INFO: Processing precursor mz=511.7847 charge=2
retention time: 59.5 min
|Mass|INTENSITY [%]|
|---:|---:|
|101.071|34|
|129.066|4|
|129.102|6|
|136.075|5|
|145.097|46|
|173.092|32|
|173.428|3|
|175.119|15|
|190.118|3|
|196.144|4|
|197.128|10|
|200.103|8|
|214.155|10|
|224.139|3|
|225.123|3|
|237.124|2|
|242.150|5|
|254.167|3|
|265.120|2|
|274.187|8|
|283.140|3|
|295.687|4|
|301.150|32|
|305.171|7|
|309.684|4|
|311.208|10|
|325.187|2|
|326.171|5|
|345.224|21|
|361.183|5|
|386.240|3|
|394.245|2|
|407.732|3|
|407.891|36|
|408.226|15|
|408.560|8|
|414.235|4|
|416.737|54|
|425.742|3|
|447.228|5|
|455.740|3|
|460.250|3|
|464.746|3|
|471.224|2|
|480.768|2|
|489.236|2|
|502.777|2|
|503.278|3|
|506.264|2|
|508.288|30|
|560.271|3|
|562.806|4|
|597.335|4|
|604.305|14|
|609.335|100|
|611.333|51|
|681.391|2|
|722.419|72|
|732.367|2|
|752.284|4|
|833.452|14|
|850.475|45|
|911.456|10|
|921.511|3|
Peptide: TAQITYAVR (secure, 99%)
PTMs: none | Molecular formula: C45H75N13O14 | Monoisotopic mass: 1021.5556 Da | Precursor error: -0.8 ppm | Explained intensity: 69% | Bond coverage: 8 of 8 | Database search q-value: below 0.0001 | Neutral mass: 1021.555 Da
Ions assigned: imm. Q 101.071; imm. Y 136.075; a2 145.097; b2 173.092; y1 175.119; internal-AQ 200.103; internal-QI-CO 214.155; internal-TY-CO 237.124; internal-QI 242.150; internal-TY 265.120; y2 274.187; b3-H2O 283.140; b3 301.150; y5²⁺ 305.171; y3 345.224; a4 386.240; b4 414.235; y7-H2O²⁺ 416.737; y7²⁺ 425.742; precursor-H2O²⁺ 502.777; precursor-H2O²⁺ iso1 503.278; y4 508.288; y5 609.335; y6 722.419; y7-NH3 833.452; y7 850.475; y8 921.511

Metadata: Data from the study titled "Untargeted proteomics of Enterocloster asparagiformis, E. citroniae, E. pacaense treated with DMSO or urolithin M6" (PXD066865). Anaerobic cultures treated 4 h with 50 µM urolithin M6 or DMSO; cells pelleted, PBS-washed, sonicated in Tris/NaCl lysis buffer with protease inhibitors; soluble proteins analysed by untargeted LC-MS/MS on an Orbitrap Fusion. Experimental condition: material: cell lysate; treatment: vehicle (DMSO); time: 4 h. Protease: trypsin. MS instrument: Orbitrap Fusion.